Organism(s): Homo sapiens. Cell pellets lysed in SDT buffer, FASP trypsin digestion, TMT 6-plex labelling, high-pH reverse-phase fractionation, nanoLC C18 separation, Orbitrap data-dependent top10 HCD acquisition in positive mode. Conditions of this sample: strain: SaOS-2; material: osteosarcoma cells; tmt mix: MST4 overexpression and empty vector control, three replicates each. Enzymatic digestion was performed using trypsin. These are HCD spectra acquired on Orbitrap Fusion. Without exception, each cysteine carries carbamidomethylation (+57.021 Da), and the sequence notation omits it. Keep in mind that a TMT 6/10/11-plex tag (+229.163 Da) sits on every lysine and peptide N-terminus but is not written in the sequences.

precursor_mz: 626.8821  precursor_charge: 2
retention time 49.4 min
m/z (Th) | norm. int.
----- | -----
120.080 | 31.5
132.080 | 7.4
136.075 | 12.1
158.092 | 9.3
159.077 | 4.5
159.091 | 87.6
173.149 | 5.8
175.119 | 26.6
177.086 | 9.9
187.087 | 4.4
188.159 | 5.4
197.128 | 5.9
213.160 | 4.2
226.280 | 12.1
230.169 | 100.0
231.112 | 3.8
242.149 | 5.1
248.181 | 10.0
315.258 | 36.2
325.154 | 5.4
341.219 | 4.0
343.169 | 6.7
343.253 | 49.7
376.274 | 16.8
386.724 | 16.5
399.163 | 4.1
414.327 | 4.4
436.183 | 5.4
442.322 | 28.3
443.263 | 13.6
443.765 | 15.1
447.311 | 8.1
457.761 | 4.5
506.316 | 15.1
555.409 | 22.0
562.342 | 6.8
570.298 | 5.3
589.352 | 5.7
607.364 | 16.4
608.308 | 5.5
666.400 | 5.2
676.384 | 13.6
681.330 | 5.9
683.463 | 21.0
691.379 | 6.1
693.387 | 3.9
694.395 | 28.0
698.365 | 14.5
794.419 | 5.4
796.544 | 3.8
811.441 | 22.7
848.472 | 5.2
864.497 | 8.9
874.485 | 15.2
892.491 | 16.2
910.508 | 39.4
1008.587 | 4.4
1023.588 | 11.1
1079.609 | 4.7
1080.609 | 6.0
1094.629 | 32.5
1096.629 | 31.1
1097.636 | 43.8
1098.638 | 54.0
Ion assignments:
* 175.119 = y1 +R
* 570.298 = y5
* 811.441 = y7 +LQ
* 910.508 = y8 +V
* 343.253 = b1 +I
* 442.322 = b2 +V
* 555.409 = b3 +L
* 683.463 = b4 +Q
* 796.544 = b5 +I
* 158.092 = y1-NH3
* 343.169 = y3-NH3
* 681.330 = y6-NH3
* 794.419 = y7-NH3
* 892.491 = y8-H2O
* 315.258 = a1
* 414.327 = a2
* 341.219 = int. VLQ
* 230.169 = whole tag
Rank 1: IVLQID[-18.0106]NAR
Conf.: 90%
Alternative assignments: none
Modified residues: dehydration on D6; Bonds covered: 6 of 8; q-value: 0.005; Order not fixed by the main ion series: D6-A8